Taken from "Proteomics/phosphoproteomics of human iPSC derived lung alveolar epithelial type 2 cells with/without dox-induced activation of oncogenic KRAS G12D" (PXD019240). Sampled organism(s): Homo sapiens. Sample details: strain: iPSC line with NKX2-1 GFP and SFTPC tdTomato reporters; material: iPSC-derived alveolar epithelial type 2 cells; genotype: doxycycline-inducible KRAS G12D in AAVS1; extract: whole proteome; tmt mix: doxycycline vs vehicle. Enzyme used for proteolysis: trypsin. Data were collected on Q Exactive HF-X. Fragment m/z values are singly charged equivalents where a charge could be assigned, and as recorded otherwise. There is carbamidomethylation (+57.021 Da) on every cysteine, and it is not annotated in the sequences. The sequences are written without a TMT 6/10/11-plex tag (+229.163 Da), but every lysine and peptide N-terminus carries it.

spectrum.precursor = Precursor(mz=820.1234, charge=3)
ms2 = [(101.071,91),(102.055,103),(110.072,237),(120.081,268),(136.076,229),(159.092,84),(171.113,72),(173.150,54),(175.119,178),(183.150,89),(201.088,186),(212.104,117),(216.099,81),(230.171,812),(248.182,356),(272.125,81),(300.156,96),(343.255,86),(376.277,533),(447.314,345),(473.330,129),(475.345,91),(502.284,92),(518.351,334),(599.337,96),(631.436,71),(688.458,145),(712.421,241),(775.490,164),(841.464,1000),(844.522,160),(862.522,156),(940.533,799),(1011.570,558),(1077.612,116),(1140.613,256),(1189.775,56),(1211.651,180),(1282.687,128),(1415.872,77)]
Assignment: SQGPLEVAEAAVSQSSGLAAK, probability 99%
Calculated monoisotopic mass: 2457.3481 Da; Explained intensity: 75%; Bonds covered: 17 of 20; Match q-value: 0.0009; Species: Homo sapiens; Neutral mass: 2457.348 Da; Order taken from the database: S1-G3, S13-Q14
Assignments:
imm(Q)	101.071
imm(E)	102.055
internal VA	171.113
internal AE	201.088
internal SQ	216.099
intact tag	230.171
internal AEA	272.125
internal EVA	300.156
y1	376.277
y2	447.314
b3	502.284
y3	518.351
b4	599.337
y4	631.436
y5	688.458
b5	712.421
y6	775.490
b6	841.464
y7	862.522
b7	940.533
b8	1011.570
y9	1077.612
b9	1140.613
b10	1211.651
b11	1282.687